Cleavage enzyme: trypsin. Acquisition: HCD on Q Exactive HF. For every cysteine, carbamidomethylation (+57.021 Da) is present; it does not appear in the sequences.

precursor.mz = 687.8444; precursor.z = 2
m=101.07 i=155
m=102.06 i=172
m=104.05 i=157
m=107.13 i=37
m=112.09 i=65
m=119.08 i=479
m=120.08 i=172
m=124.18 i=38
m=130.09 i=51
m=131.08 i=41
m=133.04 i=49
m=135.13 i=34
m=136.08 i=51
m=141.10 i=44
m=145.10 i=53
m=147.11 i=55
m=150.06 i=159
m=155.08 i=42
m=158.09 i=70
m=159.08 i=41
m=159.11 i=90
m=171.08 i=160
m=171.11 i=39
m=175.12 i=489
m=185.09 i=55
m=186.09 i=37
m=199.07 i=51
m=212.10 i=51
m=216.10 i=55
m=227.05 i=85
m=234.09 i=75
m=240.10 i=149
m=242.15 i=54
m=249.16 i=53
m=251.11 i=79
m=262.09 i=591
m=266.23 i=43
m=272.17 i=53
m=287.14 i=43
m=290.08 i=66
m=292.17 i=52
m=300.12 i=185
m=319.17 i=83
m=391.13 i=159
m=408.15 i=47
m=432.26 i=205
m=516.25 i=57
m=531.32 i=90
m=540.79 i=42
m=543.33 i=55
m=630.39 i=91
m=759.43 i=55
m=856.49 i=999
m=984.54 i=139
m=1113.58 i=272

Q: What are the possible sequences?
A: TCEQPEVVLGSR
Probability: 99%

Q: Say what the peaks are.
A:
101.07	imm(Q)
102.06	imm(E)
112.09	imm(R-NH3)
133.04	imm(C(cam))
158.09	y1-NH3
171.11	int LG
175.12	y1
234.09	a2
262.09	b2
290.08	int CE
319.17	y3
391.13	b3
432.26	y4
531.32	y5
630.39	y6
759.43	y7
856.49	y8
984.54	y9
1113.58	y10

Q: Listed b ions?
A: b2 and b3.

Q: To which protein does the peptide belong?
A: Drebrin like (A0ABI7X7M6), residues 316 to 327 (other genes whose proteins hold it: 8).

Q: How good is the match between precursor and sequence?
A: We calculate m/z 687.8377, so the error is +9.7 ppm.